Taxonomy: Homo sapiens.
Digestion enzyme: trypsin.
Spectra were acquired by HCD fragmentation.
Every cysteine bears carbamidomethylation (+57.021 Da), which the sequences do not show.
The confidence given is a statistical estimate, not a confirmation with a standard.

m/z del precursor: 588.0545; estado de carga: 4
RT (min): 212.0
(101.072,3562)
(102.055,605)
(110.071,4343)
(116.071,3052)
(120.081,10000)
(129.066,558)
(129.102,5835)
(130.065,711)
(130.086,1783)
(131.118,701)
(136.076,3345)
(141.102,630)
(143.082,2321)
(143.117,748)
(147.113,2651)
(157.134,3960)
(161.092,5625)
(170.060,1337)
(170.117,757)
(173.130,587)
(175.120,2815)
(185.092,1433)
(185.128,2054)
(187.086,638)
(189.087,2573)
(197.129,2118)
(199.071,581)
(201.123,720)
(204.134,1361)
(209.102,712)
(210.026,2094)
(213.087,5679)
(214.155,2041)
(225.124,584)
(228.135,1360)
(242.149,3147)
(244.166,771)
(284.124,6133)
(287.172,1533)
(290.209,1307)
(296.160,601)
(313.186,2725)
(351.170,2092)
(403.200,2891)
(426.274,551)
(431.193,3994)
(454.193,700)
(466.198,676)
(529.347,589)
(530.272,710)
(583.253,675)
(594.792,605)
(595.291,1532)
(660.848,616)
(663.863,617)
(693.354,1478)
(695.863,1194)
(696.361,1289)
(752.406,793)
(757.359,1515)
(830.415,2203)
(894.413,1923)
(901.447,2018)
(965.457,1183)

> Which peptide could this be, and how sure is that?
TSPDAFVQLALQLAHYKDM[Oxidation]GK (confidence 0.99)

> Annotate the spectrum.
imm. Q (101.07) | imm. H (110.07) | imm. F (120.08) | y1-H2O (129.10) | y1-NH3 (130.09) | imm. Y (136.08) | y1 (147.11) | a2 (161.09) | b2 (189.09) | y2 (204.13) | internal PDA (284.12) | y3-CH4SO (287.17) | internal QLA (313.19) | y3 (351.17) | internal QLAL (426.27) | internal PDAF (431.19) | b5-H2O (454.19) | y4 (466.20) | y10-H2O++ (594.79) | y10-NH3++ (595.29) | y12-CH4SO++ (663.86) | y6-CH4SO (693.35) | y12++ (695.86) | y12++ iso1 (696.36) | y13++ (752.41) | y6 (757.36) | y7-CH4SO (830.42) | y7 (894.41) | y8 (965.46)

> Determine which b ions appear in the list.
b2.